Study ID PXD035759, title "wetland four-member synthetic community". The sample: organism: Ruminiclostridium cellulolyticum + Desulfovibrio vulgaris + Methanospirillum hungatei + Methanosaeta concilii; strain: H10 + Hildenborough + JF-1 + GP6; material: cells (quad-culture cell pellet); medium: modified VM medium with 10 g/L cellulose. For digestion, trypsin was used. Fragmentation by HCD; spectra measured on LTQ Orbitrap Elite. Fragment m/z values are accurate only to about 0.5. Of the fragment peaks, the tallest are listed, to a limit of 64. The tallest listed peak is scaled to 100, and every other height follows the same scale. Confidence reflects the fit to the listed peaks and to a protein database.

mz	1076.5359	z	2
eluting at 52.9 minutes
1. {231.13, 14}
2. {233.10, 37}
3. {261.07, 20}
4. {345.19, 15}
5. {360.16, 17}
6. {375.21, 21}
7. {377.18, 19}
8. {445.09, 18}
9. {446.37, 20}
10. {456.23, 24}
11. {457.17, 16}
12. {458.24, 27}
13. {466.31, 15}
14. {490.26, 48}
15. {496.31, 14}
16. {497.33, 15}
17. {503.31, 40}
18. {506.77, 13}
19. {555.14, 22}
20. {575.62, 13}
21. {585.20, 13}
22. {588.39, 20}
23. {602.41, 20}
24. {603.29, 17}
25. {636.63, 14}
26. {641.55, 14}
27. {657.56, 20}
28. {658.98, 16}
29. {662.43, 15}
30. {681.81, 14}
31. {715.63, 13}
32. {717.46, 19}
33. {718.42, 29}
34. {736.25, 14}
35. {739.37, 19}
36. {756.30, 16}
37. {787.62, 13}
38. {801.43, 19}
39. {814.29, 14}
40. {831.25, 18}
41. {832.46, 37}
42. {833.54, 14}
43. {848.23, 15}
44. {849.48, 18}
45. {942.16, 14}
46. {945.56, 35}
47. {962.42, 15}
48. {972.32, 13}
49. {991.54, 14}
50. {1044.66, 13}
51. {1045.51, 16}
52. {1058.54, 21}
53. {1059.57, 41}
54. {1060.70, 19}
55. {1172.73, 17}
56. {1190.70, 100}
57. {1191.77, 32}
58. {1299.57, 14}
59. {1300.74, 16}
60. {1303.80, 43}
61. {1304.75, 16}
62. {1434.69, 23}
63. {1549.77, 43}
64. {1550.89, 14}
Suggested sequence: IFNDLDMLMNLDDVGTVVK
How sure: 99%
Precursor error: -0.9 ppm
Intensity explained: 54%
Bond coverage: 15 of 18
From protein: Nucleotidyltransferase family protein (Ccel_2515, B8I678)
What each peak is:
m/z 345.19: y3
m/z 446.37: y4
m/z 503.31: y5
m/z 602.41: y6
m/z 717.46: y7
m/z 832.46: y8
m/z 945.56: y9
m/z 1059.57: y10
m/z 1190.70: y11
m/z 1303.80: y12
m/z 1434.69: y13
m/z 1549.77: y14
m/z 261.07: b2
m/z 375.21: b3
m/z 490.26: b4
m/z 603.29: b5
m/z 718.42: b6
m/z 849.48: b7
m/z 962.42: b8
m/z 233.10: a2
m/z 833.54: y8 13C
m/z 1060.70: y10 13C
m/z 1191.77: y11 13C
m/z 1304.75: y12 13C
m/z 1550.89: y14 13C